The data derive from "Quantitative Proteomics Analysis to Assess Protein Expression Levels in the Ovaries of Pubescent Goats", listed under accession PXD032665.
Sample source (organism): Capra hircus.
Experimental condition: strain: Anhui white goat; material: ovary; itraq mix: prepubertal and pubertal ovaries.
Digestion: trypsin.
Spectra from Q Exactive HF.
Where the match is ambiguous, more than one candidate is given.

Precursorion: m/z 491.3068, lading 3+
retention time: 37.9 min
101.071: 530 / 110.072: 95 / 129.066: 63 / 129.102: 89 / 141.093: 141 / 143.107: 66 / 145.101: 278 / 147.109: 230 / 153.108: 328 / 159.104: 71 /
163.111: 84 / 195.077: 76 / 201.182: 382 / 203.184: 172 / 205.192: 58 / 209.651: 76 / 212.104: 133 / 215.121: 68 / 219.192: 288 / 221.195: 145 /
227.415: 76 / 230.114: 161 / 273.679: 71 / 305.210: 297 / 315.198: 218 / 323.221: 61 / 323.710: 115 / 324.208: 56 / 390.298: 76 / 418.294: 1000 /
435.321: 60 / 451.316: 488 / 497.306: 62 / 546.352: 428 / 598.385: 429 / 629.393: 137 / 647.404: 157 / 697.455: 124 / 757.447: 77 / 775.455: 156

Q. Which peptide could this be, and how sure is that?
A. (itraq8)-LQTQVFK(itraq8) - 0.99

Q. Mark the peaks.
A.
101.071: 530 Q immonium / 110.072: 95 ? / 129.066: 63 ? / 129.102: 89 ? / 141.093: 141 ? / 143.107: 66 ? / 145.101: 278 ? / 147.109: 230 ? / 153.108: 328 ? / 159.104: 71 ? /
163.111: 84 ? / 195.077: 76 ? / 201.182: 382 ? / 203.184: 172 ? / 205.192: 58 ? / 209.651: 76 ? / 212.104: 133 internal QT-H2O / 215.121: 68 ? / 219.192: 288 ? / 221.195: 145 ? /
227.415: 76 ? / 230.114: 161 internal QT / 273.679: 71 ? / 305.210: 297 whole tag / 315.198: 218 ? / 323.221: 61 ? / 323.710: 115 ? / 324.208: 56 ? / 390.298: 76 a1+ / 418.294: 1000 b1+ /
435.321: 60 ? / 451.316: 488 y1+ / 497.306: 62 ? / 546.352: 428 b2+ / 598.385: 429 y2+ / 629.393: 137 b3-H2O+ / 647.404: 157 b3+ / 697.455: 124 y3+ / 757.447: 77 b4-H2O+ / 775.455: 156 b4+

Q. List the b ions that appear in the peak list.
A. b1, b2, b3 and b4.